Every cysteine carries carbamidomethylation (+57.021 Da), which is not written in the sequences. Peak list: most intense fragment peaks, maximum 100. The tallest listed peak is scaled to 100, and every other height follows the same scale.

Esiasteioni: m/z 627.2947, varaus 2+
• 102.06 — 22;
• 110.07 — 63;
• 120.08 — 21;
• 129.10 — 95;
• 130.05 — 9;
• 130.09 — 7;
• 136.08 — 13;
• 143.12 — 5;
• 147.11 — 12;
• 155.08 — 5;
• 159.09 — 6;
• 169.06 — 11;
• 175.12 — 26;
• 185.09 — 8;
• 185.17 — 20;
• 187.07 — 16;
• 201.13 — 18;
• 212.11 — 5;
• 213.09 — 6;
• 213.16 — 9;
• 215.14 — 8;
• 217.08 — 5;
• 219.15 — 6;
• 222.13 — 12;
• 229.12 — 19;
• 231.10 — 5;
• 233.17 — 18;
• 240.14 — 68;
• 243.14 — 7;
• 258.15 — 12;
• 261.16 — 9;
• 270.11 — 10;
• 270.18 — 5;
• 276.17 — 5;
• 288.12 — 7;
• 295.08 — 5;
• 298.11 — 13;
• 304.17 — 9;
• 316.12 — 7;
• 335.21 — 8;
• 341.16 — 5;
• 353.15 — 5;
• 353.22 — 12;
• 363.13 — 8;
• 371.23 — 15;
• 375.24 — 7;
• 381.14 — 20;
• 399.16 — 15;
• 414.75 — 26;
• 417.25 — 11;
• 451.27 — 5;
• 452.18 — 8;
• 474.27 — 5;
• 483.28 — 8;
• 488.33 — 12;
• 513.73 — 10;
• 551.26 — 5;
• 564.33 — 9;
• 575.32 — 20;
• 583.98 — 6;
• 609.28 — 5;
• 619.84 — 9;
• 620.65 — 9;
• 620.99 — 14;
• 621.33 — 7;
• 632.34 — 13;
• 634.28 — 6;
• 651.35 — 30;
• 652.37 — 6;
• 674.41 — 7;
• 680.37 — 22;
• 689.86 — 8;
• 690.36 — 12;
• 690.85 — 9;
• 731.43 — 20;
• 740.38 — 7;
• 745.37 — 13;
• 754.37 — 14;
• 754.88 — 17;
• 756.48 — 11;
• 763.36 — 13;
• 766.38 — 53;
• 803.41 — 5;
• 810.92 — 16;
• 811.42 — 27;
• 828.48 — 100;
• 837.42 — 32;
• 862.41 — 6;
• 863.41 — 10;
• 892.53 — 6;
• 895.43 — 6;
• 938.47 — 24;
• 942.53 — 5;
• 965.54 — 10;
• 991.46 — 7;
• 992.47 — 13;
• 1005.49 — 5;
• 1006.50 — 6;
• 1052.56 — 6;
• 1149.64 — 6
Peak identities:
| m/z | ion |
|---|---|
| 175.12 | y1 |
| 417.25 | y3 |
| 564.33 | y4 |
| 651.35 | y5 |
| 766.38 | y6 |
| 837.42 | y7 |
| 938.47 | y8 |
| 187.07 | b2 |
| 316.12 | b3 |
| 169.06 | b2-H2O |
| 298.11 | b3-H2O |
| 399.16 | b4-H2O |
| 102.06 | a1 |
| 288.12 | a3 |
| 120.08 | imm. F |
Possible sequences:
* EGETADSFIER, 99%
PTMs: none
Monoisotopic mass: 1252.5572 Da
Protein match: NYN domain-containing protein (RAK27_12700, A0AAW9JRW9)
Residues: 79-89
Stretches of unproven order: E1-G2, I9-E10
Looks chimeric with: EKIEDNPSHPGWLVTR, charge 3, m/z 626.66; its peaks: b2 258.15, y2 276.17, b3 371.23, y3 375.24, y4 488.33, y5 674.41, y6 731.43, y7 828.48, y8 965.54

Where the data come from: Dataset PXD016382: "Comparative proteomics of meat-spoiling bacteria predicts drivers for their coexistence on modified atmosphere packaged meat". Cells lysed in 8 M urea by bead beating, reduced (DTT), alkylated (chloroacetamide), trypsin digested, desalted; nanoLC C18 50 min gradient on Q Exactive HF-X, DDA, HCD, positive mode, label-free quantification. Recorded for this sample: material: bacterial cells; medium: meat simulation medium; time: exponential growth phase. The proteins were cleaved with trypsin. The instrument was Q Exactive HF-X, and the fragmentation method was HCD.